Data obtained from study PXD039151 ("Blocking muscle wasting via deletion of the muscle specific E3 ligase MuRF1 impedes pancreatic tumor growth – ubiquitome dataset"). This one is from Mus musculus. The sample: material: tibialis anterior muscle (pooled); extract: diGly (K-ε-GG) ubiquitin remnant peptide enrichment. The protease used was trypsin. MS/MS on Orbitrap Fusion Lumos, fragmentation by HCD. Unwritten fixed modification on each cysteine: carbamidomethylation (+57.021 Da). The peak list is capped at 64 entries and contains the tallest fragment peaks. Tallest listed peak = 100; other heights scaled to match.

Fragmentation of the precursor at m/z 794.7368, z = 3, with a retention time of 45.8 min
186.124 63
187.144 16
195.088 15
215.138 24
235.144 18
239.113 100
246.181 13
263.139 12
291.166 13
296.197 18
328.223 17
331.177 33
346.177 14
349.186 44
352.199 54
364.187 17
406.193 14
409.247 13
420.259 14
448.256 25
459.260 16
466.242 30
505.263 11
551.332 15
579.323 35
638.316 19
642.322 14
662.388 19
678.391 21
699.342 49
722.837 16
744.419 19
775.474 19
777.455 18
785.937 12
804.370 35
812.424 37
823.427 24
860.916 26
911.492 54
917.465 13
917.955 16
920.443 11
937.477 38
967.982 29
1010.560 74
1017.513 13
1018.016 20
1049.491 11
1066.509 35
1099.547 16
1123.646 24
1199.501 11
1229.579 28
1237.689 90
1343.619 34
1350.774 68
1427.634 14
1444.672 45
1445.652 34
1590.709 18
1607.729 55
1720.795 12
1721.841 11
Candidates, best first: {"GKYVTLIYTNYENGKNDYVK": "99%"}
Chemical formula: C109H164N26O34
Monoisotopic mass: 2381.1903 Da
Bond coverage: 15 of 19
Source protein: Glutathione S-transferase P 1 (Gstp1, P19157)
Taxon: Mus musculus
Observed mass: 2381.189 Da
Order taken from the database: G1-K2, G14-K15, N16-D17, V19-K20
Identified fragments:
  186.124 b2
  187.144 TL-CO internal
  215.138 TL internal
  235.144 YV-CO internal
  246.181 y2
  263.139 YV internal
  328.223 TLI internal
  331.177 b3-H2O
  346.177 YVT-H2O internal
  349.186 b3
  364.187 YVT internal
  409.247 y3
  420.259 a4
  448.256 b4
  638.316 y5
  662.388 b6
  722.837 y12^2
  775.474 b7
  804.370 y13^2
  823.427 y7
  860.916 y14^2
  917.465 y15^2
  920.443 y8-NH3
  937.477 y8
  967.982 y16^2
  1017.513 y17^2
  1018.016 y17^2 13C
  1049.491 y9-NH3
  1066.509 y9
  1229.579 y10
  1343.619 y11
  1427.634 y12-NH3
  1444.672 y12
  1590.709 y13-NH3
  1607.729 y13
  1720.795 y14